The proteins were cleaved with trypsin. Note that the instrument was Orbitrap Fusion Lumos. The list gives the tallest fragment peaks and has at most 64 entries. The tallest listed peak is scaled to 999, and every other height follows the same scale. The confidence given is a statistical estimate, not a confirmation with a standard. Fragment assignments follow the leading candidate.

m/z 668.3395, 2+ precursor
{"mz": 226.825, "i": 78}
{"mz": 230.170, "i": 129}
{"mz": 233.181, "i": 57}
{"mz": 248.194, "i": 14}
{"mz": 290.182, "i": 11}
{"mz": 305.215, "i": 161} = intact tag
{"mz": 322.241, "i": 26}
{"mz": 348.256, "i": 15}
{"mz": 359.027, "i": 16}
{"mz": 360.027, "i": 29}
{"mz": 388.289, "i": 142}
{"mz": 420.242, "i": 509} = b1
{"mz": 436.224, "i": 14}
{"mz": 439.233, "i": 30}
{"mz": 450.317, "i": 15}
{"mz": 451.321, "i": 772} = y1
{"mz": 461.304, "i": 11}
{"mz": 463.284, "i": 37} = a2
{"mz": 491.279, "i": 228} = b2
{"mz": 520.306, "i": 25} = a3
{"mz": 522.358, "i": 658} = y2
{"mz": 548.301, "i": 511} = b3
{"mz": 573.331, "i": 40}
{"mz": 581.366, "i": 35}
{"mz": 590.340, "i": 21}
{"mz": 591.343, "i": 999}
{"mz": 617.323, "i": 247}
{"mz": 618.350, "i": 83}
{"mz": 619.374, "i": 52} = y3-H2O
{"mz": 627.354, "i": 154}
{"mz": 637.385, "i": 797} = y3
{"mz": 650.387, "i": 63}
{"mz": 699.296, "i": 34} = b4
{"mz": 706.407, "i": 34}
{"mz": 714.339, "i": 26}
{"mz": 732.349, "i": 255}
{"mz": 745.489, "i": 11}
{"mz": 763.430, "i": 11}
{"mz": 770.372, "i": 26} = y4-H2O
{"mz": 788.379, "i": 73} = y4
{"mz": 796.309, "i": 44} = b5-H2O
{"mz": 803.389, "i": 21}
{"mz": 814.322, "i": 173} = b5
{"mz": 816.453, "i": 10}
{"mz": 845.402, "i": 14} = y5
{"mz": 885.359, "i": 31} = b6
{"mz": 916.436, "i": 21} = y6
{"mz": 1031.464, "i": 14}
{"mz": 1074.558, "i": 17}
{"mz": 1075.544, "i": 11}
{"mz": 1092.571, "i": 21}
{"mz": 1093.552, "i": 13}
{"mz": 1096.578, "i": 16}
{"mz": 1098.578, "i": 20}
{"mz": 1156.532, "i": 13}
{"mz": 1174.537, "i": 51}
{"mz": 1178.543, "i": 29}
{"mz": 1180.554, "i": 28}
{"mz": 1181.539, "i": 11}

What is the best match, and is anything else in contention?
(tmtpro)-DAGC(triox)DAK(tmtpro)
Est. probability: 90%

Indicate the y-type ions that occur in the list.
y1, y2, y3, y4, y5 and y6.

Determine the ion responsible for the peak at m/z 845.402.
m/z 845.402 is labelled y5, which refers to the last 5 residues (GCDAK), charge 1+.

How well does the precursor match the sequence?
The calculated m/z is 668.3389, so the error is +0.8 ppm.